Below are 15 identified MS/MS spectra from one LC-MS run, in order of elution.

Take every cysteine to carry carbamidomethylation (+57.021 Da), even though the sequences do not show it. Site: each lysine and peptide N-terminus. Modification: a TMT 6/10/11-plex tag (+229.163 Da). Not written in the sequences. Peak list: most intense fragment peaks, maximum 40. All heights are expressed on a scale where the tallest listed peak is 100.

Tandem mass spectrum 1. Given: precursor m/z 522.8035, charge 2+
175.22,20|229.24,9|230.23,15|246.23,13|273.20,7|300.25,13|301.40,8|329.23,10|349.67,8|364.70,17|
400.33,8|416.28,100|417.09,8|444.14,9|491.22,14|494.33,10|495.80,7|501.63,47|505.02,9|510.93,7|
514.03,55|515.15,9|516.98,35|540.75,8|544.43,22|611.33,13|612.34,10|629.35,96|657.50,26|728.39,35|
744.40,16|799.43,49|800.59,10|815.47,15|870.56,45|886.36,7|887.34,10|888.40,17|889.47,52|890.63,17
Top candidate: ADQLAAAR, 0.99
Explained peaks: 175.22: y1, 229.24: y2-17, 246.23: y2, 273.20: a1, 300.25: y3-17, 416.28: b2, 417.09: b2 isotope, 501.63: y5, 514.03: p-18^2, 544.43: b3, 629.35: y6, 657.50: b4, 728.39: b5, 744.40: y7, 799.43: b6, 800.59: b6 isotope, 870.56: b7

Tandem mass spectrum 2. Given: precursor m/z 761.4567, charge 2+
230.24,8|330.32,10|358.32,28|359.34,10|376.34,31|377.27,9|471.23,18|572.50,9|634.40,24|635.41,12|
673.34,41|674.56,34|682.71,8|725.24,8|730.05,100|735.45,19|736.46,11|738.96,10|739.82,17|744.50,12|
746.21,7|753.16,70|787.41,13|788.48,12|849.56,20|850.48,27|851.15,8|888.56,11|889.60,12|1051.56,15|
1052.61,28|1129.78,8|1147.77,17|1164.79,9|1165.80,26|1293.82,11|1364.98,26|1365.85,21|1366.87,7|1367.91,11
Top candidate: QIYTNPTVK, 0.99
Explained peaks: 330.32: a1, 358.32: b1 or y1-18, 376.34: y1, 377.27: y1 isotope, 471.23: b2, 634.40: b3, 635.41: b3 isotope, 673.34: y4, 735.45: b4, 736.46: b4 isotope, 787.41: y5, 849.56: b5, 888.56: y6, 1051.56: y7, 1129.78: b8-17, 1147.77: y8-17, 1164.79: y8

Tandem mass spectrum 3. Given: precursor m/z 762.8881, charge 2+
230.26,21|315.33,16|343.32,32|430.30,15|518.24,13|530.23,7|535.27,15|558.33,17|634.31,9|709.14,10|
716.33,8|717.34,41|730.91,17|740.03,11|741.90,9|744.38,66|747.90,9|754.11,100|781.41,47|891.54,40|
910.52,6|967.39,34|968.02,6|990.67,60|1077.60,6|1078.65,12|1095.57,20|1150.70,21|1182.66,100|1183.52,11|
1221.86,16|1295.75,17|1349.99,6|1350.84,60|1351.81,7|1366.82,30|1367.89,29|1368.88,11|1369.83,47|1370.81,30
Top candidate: LSQGEFVCAER, 0.99
Explained peaks: 315.33: a1, 343.32: b1, 430.30: b2, 518.24: y4-17, 530.23: a3, 535.27: y4, 558.33: b3, 634.31: y5, 744.38: b5, 754.11: p-18^2, 781.41: y6, 891.54: b6, 910.52: y7, 967.39: y8, 990.67: b7, 1077.60: y9-18, 1078.65: y9-17, 1095.57: y9, 1150.70: b8, 1182.66: y10, 1183.52: y10 isotope, 1221.86: b9, 1350.84: b10, 1351.81: b10 isotope

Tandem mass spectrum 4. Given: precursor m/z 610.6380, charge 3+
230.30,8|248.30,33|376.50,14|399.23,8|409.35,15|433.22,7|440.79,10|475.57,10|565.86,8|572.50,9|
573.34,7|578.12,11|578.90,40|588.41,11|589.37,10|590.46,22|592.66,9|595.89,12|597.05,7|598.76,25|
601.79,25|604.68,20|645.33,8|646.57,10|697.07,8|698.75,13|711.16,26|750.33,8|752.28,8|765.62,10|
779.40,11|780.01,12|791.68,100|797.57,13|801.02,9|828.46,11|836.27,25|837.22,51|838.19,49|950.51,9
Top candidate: FSDEELQNDM(ox)K, 0.95
Explained peaks: 440.79: y5^2, 475.57: b6^2, 578.90: b3, 604.68: p-18^3, 645.33: b9-18^2, 752.28: y4, 837.22: b5, 950.51: b6

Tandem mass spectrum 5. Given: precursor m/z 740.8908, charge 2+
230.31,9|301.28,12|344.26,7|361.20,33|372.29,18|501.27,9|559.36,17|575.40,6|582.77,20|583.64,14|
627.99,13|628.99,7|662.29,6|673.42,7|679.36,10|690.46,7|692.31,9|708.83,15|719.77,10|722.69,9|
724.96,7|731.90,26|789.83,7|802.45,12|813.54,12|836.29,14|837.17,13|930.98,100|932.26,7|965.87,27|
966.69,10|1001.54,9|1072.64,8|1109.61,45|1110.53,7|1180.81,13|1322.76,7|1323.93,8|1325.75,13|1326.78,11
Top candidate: AAPFGEQAAFSR, 0.99
Explained peaks: 301.28: b1, 344.26: a2, 372.29: b2, 662.29: y6-17, 673.42: b5, 679.36: y6, 731.90: p-18^2, 802.45: b6, 1001.54: b8, 1072.64: b9, 1109.61: y10, 1110.53: y10 isotope, 1180.81: y11

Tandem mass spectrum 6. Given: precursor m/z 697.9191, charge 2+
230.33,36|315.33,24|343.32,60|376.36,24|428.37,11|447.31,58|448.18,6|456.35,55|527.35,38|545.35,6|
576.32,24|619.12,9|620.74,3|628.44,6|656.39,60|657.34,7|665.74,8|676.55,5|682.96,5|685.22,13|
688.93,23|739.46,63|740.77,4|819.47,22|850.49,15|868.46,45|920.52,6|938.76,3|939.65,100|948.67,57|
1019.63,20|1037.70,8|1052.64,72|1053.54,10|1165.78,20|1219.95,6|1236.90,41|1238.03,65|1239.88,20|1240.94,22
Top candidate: LIAEYEAK, 0.99
Explained peaks: 315.33: a1, 343.32: b1, 376.36: y1, 428.37: a2, 447.31: y2, 448.18: y2 isotope, 456.35: b2, 527.35: b3, 576.32: y3, 628.44: a4, 656.39: b4, 657.34: b4 isotope, 688.93: p-18^2, 739.46: y4, 819.47: b5, 850.49: y5-18, 868.46: y5, 920.52: a6, 939.65: y6, 948.67: b6, 1019.63: b7, 1052.64: y7, 1053.54: y7 isotope

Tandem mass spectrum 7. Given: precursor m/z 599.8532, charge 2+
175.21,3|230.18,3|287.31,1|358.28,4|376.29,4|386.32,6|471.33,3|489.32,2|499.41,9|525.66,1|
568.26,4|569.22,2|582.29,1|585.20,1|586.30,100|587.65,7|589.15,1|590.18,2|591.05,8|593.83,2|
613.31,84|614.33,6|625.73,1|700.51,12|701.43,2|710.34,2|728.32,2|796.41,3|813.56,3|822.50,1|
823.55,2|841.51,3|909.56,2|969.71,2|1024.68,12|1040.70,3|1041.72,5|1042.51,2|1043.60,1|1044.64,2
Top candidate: QLDPLLDR, 0.99
Explained peaks: 175.21: y1, 358.28: b1, 386.32: y3-17, 471.33: b2, 499.41: y4-17, 568.26: b3-18, 586.30: b3, 591.05: p-18^2, 613.31: y5, 614.33: y5 isotope, 796.41: b5, 841.51: y7, 909.56: b6, 1024.68: b7

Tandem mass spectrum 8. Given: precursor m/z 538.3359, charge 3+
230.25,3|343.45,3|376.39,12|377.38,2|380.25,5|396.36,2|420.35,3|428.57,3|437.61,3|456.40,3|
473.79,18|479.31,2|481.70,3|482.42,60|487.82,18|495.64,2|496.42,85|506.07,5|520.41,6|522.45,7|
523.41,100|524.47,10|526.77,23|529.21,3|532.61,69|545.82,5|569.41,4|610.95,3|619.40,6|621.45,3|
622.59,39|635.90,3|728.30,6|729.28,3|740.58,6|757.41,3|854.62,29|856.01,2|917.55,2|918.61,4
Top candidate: LILGNNHVFK, 0.99
Explained peaks: 343.45: b1, 376.39: y1, 377.38: y1 isotope, 456.40: b2, 496.42: b7^2, 523.41: y2, 524.47: y2 isotope, 532.61: p-18^3, 545.82: b8^2, 569.41: b3, 619.40: b9^2, 622.59: y3, 635.90: y9^2, 740.58: b5, 854.62: b6

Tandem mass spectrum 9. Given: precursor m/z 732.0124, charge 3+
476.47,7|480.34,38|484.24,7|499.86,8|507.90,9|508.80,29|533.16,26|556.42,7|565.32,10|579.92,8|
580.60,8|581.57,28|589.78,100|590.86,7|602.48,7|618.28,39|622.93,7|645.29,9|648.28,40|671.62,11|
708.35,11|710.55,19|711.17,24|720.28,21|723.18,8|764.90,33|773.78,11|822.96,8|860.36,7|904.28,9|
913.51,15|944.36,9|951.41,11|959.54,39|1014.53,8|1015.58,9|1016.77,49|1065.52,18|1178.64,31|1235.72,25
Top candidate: NCQDGFNIGPTIDPCTR, 0.90
Explained peaks: 480.34: y8^2, 499.86: y9-18^2, 508.80: y9^2, 533.16: y4, 556.42: y10-18^2, 565.32: y10^2, 589.78: b8^2, 618.28: b9^2, 648.28: y5, 708.35: b11-18^2, 764.90: b12-18^2, 773.78: b12^2 or y14-17^2, 951.41: b6, 959.54: y8, 1016.77: y9, 1065.52: b7, 1178.64: b8, 1235.72: b9

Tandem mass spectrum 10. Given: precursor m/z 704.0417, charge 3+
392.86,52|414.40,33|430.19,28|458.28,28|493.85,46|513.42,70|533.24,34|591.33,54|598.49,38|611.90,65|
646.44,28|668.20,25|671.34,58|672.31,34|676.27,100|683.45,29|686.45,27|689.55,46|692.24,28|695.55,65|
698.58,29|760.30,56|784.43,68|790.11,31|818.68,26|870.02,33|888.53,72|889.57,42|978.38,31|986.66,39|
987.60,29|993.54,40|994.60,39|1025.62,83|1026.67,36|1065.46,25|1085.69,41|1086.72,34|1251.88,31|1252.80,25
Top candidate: AEAAVLMAVHQNLCTPR, 0.99
Explained peaks: 430.19: b2, 458.28: b7^2, 493.85: b8^2, 513.42: y8^2, 533.24: y4, 598.49: y10^2, 611.90: b10^2, 646.44: y5, 671.34: b5, 676.27: b11^2, 760.30: y6, 784.43: b6, 888.53: y7, 889.57: y7 isotope, 986.66: b8, 987.60: b8 isotope, 1025.62: y8, 1026.67: y8 isotope, 1085.69: b9, 1086.72: b9 isotope

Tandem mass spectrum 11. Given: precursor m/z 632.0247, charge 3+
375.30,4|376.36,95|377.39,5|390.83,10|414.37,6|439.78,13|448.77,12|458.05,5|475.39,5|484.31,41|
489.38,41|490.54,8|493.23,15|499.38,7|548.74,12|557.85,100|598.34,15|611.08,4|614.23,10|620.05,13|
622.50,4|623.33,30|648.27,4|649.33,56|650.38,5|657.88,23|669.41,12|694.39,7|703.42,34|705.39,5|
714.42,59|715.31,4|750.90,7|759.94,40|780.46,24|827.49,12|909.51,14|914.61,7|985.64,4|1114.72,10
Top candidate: VAVVAGTSAEMCLK, 0.99
Explained peaks: 376.36: y1, 377.39: y1 isotope, 390.83: y4^2, 414.37: b7^2, 448.77: b8-18^2, 458.05: b8^2, 484.31: b9-18^2, 489.38: y2, 490.54: y2 isotope, 493.23: b9^2, 499.38: b3, 548.74: b10-18^2, 557.85: b10^2, 598.34: b4, 614.23: b11-18^2, 623.33: b11^2, 649.33: y3, 650.38: y3 isotope, 669.41: b5, 694.39: b12-18^2, 703.42: b12^2, 750.90: b13-18^2, 759.94: b13^2, 780.46: y4, 827.49: b7, 909.51: y5, 914.61: b8, 985.64: b9, 1114.72: b10

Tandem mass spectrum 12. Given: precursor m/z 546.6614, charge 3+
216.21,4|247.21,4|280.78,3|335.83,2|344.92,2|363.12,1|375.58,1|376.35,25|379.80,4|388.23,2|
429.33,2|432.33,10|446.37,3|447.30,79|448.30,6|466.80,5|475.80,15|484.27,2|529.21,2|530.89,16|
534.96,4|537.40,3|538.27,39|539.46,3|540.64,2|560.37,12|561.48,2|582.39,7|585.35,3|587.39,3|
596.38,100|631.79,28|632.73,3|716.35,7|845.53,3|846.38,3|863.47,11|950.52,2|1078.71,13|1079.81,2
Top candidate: ILEMFSQIAK, 0.99
Explained peaks: 280.78: y3^2, 344.92: y4^2, 376.35: y1, 388.23: y5^2, 429.33: y2-18, 432.33: b5^2, 447.30: y2, 448.30: y2 isotope, 466.80: b6-18^2, 475.80: b6^2, 530.89: b7-18^2, 560.37: y3, 561.48: y3 isotope, 585.35: b3, 587.39: b8-18^2, 596.38: b8^2, 631.79: b9^2, 716.35: b4, 845.53: b5-18, 863.47: b5, 950.52: b6, 1078.71: b7, 1079.81: b7 isotope

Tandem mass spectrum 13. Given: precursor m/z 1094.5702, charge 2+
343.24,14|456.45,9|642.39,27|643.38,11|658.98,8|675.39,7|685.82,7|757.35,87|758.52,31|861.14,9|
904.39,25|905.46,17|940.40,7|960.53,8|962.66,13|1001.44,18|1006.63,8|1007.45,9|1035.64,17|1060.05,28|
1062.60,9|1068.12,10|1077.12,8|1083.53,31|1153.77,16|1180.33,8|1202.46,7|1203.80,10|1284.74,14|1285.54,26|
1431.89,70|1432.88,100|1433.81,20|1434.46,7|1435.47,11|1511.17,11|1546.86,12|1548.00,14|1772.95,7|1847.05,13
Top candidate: IIADDPWLMPFQDEIR, 0.90
Explained peaks: 343.24: b1, 456.45: b2, 642.39: b4, 658.98: y10-18^2, 757.35: b5, 758.52: b5 isotope, 904.39: y7, 905.46: y7 isotope, 1035.64: y8, 1153.77: b8, 1284.74: b9, 1431.89: y11, 1546.86: y12

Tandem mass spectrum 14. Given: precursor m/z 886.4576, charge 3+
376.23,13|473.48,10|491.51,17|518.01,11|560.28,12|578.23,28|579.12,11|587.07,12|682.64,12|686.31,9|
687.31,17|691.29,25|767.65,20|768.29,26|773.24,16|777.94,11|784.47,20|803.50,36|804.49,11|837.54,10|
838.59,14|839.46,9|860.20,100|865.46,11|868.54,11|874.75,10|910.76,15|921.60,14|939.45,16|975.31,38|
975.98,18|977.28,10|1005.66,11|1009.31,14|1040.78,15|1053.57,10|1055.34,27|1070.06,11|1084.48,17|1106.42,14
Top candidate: DELVSGFQWADGALTM(ox)LSDK, 0.99
Explained peaks: 376.23: y1, 560.28: y3-18, 578.23: y3, 579.12: y3 isotope, 587.07: b3, 686.31: b4, 691.29: y4, 773.24: b5, 803.50: b13^2, 838.59: y5, 839.46: y5 isotope, 860.20: b14^2, 910.76: b15^2, 939.45: y6, 975.31: b16-18^2, 977.28: b7 or y16-18^2, 1040.78: b17^2

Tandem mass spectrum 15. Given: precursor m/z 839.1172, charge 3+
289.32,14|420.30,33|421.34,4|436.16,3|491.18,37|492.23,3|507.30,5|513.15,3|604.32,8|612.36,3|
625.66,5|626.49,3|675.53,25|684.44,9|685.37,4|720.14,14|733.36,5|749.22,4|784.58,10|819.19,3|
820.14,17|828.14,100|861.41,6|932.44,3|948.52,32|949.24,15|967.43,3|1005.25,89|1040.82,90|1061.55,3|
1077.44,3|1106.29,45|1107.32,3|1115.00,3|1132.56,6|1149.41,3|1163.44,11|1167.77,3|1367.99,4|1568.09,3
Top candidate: LGLVQQVAETVAEAQELAM(ox)NR, 0.90
Explained peaks: 289.32: y2, 436.16: y3, 507.30: y4, 612.36: b4, 684.44: b11^2, 720.14: b12^2, 749.22: y6, 784.58: b13^2, 820.14: b14^2, 948.52: y8, 1005.25: b17^2, 1040.82: b18^2, 1077.44: y9, 1167.77: b9, 1367.99: b11, 1568.09: b13

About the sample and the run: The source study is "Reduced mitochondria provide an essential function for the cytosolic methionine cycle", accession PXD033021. Organism(s): Paratrimastix pyriformis. Conditions of this sample: material: cells; tmt channels: differential centrifugation subcellular fractions (LOPIT). Protein digestion was performed with trypsin. Instrument: Orbitrap Fusion; fragmentation: CID. Fragment m/z values are accurate only to about 0.5.